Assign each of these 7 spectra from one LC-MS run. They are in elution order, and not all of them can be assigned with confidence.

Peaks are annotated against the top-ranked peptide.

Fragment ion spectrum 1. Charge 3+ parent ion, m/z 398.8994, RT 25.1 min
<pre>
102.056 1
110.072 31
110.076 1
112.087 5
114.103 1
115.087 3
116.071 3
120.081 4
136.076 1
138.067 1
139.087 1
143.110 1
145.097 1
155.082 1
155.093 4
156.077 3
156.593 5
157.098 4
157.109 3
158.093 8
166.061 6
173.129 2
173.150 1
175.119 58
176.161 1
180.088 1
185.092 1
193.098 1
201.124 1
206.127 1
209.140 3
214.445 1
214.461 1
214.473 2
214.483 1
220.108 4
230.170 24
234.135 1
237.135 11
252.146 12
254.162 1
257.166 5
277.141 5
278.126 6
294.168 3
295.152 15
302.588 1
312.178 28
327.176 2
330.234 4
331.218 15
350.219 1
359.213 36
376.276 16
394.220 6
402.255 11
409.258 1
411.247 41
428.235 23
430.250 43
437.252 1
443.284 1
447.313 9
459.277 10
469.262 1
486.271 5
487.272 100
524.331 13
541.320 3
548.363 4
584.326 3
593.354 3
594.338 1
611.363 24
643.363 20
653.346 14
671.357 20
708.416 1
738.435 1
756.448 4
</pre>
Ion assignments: 487.272 -> b3, 175.119 -> y1, 430.250 -> b2, 411.247 -> y3, 359.213 -> b1, 110.072 -> imm. H, 312.178 -> y2, 611.363 -> y5, 230.170 -> intact tag, 671.357 -> b5, 643.363 -> a5, 295.152 -> y2-NH3, 331.218 -> a1, 653.346 -> b5-H2O, 524.331 -> y4, 402.255 -> a2, 237.135 -> int. VH, 459.277 -> a3, 158.093 -> y1-NH3, 394.220 -> y3-NH3, 112.087 -> imm. R-NH3, 156.593 -> y2^2+, 157.098 -> int. PS-CO, 584.326 -> b4, 593.354 -> y5-H2O, 209.140 -> int. VH-CO, 294.168 -> y2-H2O, 157.109 -> y1-H2O, 173.129 -> int. SI-CO, 350.219 -> int. IVH, 206.127 -> y3^2+, 201.124 -> int. SI, 594.338 -> y5-NH3, 437.252 -> int. SIVH, 708.416 -> y6, 185.092 -> int. PS, 155.082 -> int. GP, 469.262 -> b3-H2O, 102.056 -> imm. E
Sequences that fit: {"(tmt)-EAGPSIVHR": "high, 99%"}
Modified residues: a TMT 6/10/11-plex tag on the N-terminus
Precursor error: +3.7 ppm

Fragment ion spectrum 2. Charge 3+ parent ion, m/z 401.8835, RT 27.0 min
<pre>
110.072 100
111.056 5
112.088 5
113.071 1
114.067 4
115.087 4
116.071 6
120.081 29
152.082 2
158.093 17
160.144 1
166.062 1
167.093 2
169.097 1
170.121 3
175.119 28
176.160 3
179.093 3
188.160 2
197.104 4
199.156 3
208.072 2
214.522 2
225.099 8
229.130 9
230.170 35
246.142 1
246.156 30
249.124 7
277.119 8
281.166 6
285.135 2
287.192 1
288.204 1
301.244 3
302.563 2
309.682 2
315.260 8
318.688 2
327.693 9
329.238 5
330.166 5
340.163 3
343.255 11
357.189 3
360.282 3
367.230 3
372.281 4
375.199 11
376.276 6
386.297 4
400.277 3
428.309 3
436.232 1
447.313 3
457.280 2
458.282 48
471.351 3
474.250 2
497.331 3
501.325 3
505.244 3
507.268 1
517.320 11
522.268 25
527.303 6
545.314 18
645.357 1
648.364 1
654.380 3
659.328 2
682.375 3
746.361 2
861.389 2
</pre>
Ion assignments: 110.072 -> imm. H, 458.282 -> b2, 230.170 -> intact tag, 246.156 -> y2, 120.081 -> imm. F, 175.119 -> y1, 522.268 -> y4, 545.314 -> b3, 158.093 -> y1-NH3, 517.320 -> a3, 343.255 -> b1, 375.199 -> y3, 229.130 -> y2-NH3, 315.260 -> a1, 225.099 -> int. SH, 277.119 -> int. FE, 249.124 -> int. FE-CO, 527.303 -> b3-H2O, 112.088 -> imm. R-NH3, 330.166 -> y5^2+, 197.104 -> int. SH-CO, 357.189 -> y3-H2O, 654.380 -> a4, 505.244 -> y4-NH3, 682.375 -> b4, 659.328 -> y5, 746.361 -> y6, 285.135 -> int. HF, 861.389 -> y7
Sequences that fit: {"(tmt)-IDSHFEAR": "high, 99%"}
Modified residues: a TMT 6/10/11-plex tag on the N-terminus
Precursor error: +3.3 ppm

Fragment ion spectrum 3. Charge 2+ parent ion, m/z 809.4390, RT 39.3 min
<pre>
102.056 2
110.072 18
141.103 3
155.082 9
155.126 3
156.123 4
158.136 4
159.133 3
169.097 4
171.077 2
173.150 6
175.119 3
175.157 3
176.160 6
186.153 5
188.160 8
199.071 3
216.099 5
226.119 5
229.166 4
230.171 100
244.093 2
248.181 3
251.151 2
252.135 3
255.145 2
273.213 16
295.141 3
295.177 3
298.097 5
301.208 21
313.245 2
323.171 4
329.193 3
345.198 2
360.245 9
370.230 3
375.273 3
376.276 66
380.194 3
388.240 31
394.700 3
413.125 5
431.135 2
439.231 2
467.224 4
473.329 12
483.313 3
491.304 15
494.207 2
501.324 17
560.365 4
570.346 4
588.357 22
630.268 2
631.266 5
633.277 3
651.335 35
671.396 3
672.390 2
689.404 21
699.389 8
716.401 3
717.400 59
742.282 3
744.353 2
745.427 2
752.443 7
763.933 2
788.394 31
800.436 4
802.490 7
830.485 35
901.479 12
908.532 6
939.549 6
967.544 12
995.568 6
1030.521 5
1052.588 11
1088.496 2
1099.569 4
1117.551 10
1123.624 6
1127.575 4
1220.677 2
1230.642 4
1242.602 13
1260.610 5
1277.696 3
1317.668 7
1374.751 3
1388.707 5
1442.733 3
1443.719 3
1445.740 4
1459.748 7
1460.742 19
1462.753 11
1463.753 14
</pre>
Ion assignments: 230.171 -> intact tag, 376.276 -> y1, 717.400 -> b5, 830.485 -> b6, 651.335 -> y3, 388.240 -> b2, 788.394 -> y4, 588.357 -> b4, 689.404 -> a5, 301.208 -> b1, 110.072 -> imm. H, 501.324 -> b3, 273.213 -> a1, 491.304 -> y2, 1242.602 -> b9, 473.329 -> a3, 967.544 -> b7, 901.479 -> y5, 1117.551 -> y7, 360.245 -> a2, 699.389 -> b5-H2O, 802.490 -> a6, 1317.668 -> y9, 939.549 -> a7, 413.125 -> int. HC(cam)D, 1030.521 -> y6, 298.097 -> int. HC(cam), 800.436 -> parent-H2O^2+, 560.365 -> a4, 467.224 -> int. SELH, 1127.575 -> b8, 570.346 -> b4-H2O, 1230.642 -> y8, 370.230 -> b2-H2O, 483.313 -> b3-H2O, 380.194 -> int. ELH, 102.056 -> imm. E, 251.151 -> int. LH
Sequences that fit: {"(tmt)-ASLSELHC(cam)DK(tmt)": "high, 99%"}
Modified residues: a TMT 6/10/11-plex tag on the N-terminus, carbamidomethylation on C8 and a TMT 6/10/11-plex tag on K10
Precursor error: +2.3 ppm

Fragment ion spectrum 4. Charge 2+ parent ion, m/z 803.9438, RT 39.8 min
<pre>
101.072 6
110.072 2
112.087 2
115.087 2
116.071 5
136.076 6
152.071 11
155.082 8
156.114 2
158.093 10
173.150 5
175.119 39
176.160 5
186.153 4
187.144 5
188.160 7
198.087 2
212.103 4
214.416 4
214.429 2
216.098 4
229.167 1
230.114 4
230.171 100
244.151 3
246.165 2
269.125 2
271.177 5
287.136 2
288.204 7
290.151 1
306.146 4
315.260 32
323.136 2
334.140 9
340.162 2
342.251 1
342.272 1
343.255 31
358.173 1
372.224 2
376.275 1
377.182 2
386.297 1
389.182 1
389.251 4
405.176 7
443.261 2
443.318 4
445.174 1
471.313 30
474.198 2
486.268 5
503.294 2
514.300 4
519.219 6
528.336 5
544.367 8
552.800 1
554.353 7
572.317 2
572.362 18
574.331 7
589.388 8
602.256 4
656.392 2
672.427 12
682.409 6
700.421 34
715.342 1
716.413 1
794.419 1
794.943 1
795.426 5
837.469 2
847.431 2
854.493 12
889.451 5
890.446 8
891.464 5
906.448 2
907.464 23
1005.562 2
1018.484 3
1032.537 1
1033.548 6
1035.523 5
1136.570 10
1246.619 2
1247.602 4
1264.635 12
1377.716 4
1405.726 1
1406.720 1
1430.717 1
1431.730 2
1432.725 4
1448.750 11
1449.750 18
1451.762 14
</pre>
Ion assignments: 230.171 -> intact tag, 175.119 -> y1, 700.421 -> b4, 315.260 -> a1, 343.255 -> b1, 471.313 -> b2, 907.464 -> y8, 572.362 -> b3, 672.427 -> a4, 1264.635 -> y11, 1136.570 -> y10, 158.093 -> y1-NH3, 334.140 -> int. P(ox)GY, 890.446 -> y8-NH3, 544.367 -> a3, 405.176 -> int. P(ox)GYA, 554.353 -> b3-H2O, 288.204 -> y2, 574.331 -> y5, 136.076 -> imm. Y, 101.072 -> imm. Q, 1033.548 -> b7, 519.219 -> int. P(ox)GYAN, 682.409 -> b4-H2O, 271.177 -> y2-NH3, 1035.523 -> y9, 889.451 -> y8-H2O, 795.426 -> parent-NH3^2+, 486.268 -> y4-NH3, 1247.602 -> y11-NH3, 212.103 -> int. QT-H2O, 216.098 -> int. NT, 443.318 -> a2, 230.114 -> int. QT, 389.251 -> y3, 372.224 -> y3-NH3, 1246.619 -> y11-H2O, 287.136 -> int. ANT, 1005.562 -> a7, 112.087 -> imm. R-NH3, 198.087 -> int. NT-H2O, 340.162 -> int. QTQ-H2O, 503.294 -> y4, 269.125 -> int. ANT-H2O, 794.943 -> parent-H2O^2+, 358.173 -> int. QTQ, 794.419 -> y7
Sequences that fit: {"(tmt)-IQTQP(ox)GYANTLR": "medium, 70%"}

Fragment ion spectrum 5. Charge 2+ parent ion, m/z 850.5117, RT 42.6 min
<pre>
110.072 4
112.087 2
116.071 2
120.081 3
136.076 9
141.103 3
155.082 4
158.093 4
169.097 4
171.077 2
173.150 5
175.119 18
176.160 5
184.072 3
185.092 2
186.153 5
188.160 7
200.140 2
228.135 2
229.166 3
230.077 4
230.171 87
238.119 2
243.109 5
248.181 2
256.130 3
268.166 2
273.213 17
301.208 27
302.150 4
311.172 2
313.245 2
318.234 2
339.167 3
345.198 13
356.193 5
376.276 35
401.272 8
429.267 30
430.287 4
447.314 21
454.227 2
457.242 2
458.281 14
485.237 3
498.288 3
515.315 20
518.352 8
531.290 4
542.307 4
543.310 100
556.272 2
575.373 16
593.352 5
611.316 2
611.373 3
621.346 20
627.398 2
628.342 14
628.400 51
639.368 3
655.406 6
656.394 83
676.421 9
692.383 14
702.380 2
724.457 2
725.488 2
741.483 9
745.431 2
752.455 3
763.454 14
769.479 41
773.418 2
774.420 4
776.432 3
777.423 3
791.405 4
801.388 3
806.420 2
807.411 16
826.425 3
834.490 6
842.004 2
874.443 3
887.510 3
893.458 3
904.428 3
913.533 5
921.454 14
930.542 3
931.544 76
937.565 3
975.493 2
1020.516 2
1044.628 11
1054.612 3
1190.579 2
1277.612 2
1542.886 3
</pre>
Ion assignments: 543.310 -> b3, 230.171 -> intact tag, 656.394 -> b4, 931.544 -> y8, 628.400 -> a4, 769.479 -> b5, 376.276 -> y1, 429.267 -> b2, 301.208 -> b1, 447.314 -> y2, 515.315 -> a3, 273.213 -> a1, 575.373 -> y4, 763.454 -> y6, 1044.628 -> y9, 676.421 -> y5, 741.483 -> a5, 401.272 -> a2, 518.352 -> y3, 834.490 -> y7, 913.533 -> y8-H2O, 356.193 -> int. QNI, 243.109 -> int. QN, 169.097 -> int. PA, 430.287 -> y2-NH3, 752.455 -> b5-NH3, 256.130 -> int. PAS, 141.103 -> int. PA-CO, 485.237 -> int. PASTGA, 639.368 -> b4-NH3, 937.565 -> b7, 228.135 -> int. NI, 842.004 -> parent-NH3^2+, 238.119 -> int. PAS-H2O, 200.140 -> int. NI-CO
Sequences that fit: {"(tmt)-AQNIIPASTGAAK(tmt)": "high, 99%"}
Modified residues: a TMT 6/10/11-plex tag on the N-terminus and a TMT 6/10/11-plex tag on K13
Precursor error: +3.2 ppm

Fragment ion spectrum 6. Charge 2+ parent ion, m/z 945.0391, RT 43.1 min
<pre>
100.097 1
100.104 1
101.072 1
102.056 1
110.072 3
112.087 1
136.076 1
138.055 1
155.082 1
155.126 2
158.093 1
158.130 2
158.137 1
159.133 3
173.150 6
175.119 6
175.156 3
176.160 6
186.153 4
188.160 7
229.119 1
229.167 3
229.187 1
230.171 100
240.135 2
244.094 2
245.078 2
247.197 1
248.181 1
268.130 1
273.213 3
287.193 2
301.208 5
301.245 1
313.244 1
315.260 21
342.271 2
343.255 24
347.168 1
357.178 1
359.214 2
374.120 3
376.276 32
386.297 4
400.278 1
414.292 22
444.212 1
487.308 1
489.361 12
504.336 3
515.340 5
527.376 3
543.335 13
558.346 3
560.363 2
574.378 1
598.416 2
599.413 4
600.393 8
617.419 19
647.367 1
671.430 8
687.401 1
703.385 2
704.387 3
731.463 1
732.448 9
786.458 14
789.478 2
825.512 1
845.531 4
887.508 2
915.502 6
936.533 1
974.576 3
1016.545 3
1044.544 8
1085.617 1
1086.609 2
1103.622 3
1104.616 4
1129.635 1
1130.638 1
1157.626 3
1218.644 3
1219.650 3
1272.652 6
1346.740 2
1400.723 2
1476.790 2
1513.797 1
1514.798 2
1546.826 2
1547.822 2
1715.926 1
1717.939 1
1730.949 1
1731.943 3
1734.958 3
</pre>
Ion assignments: 230.171 -> intact tag, 376.276 -> y1, 617.419 -> y3, 786.458 -> b5, 489.361 -> y2, 732.448 -> y4, 1044.544 -> b7, 600.393 -> y3-NH3, 671.430 -> b4, 915.502 -> b6, 1272.652 -> b9, 845.531 -> y5, 1104.616 -> y7 isotope, 599.413 -> y3-H2O, 1103.622 -> y7, 1157.626 -> b8, 558.346 -> int. AEK(tmt), 1016.545 -> a7, 1219.650 -> y8 isotope, 374.120 -> int. DEE, 1218.644 -> y8, 974.576 -> y6, 887.508 -> a6, 1400.723 -> b10, 1514.798 -> b11 isotope, 101.072 -> imm. Q, 1513.797 -> b11, 1130.638 -> a8 isotope, 1129.635 -> a8, 102.056 -> imm. E, 357.178 -> int. IDQ
Sequences that fit: {"IAEK(tmt)DEEIDQLK(tmt)": "high, 99%"}
Modified residues: a TMT 6/10/11-plex tag on K4 and a TMT 6/10/11-plex tag on K12
Precursor error: +4.1 ppm

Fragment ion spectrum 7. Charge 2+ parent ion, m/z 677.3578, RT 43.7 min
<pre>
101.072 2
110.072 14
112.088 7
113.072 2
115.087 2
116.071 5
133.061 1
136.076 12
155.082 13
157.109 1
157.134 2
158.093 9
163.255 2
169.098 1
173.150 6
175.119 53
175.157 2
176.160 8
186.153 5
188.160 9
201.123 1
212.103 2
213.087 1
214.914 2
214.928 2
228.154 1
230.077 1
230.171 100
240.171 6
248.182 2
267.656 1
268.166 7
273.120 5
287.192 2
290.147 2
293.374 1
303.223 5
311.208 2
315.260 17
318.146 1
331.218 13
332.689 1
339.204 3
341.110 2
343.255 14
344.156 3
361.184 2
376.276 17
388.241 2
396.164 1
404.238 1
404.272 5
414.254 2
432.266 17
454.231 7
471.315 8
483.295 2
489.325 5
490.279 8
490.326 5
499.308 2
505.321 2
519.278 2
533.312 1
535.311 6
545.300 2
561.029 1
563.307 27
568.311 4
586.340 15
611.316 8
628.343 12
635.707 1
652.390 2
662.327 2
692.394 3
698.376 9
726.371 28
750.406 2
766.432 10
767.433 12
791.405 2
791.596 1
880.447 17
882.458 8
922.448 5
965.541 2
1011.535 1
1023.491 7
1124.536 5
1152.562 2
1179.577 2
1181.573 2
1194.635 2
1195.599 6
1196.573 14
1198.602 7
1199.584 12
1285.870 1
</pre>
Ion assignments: 230.171 -> intact tag, 175.119 -> y1, 726.371 -> b4, 563.307 -> b3, 880.447 -> b6, 432.266 -> b2, 331.218 -> b1, 628.343 -> y6, 136.076 -> imm. Y, 698.376 -> a4, 158.093 -> y1-NH3, 611.316 -> y6-NH3, 454.231 -> int. PGIAD, 112.088 -> imm. R-NH3, 1023.491 -> y9, 268.166 -> int. PGI, 535.311 -> a3, 303.223 -> a1, 922.448 -> y8, 404.272 -> a2, 273.120 -> y2-NH3, 339.204 -> int. PGIA, 344.156 -> y3-NH3, 791.405 -> y7, 545.300 -> b3-H2O, 414.254 -> b2-H2O, 290.147 -> y2, 361.184 -> y3, 157.109 -> y1-H2O, 318.146 -> int. YPG
Sequences that fit: {"(tmt)-TTMYPGIADR": "low, 50%", "(tmt)-TTMYPGLADR": "low, 50%"}

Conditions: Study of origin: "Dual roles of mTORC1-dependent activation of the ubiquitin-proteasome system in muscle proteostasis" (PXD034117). The sample was sourced from Mus musculus. Conditions of this sample: material: skeletal muscle. Digestion was done with trypsin. Spectra were acquired on Q Exactive HF.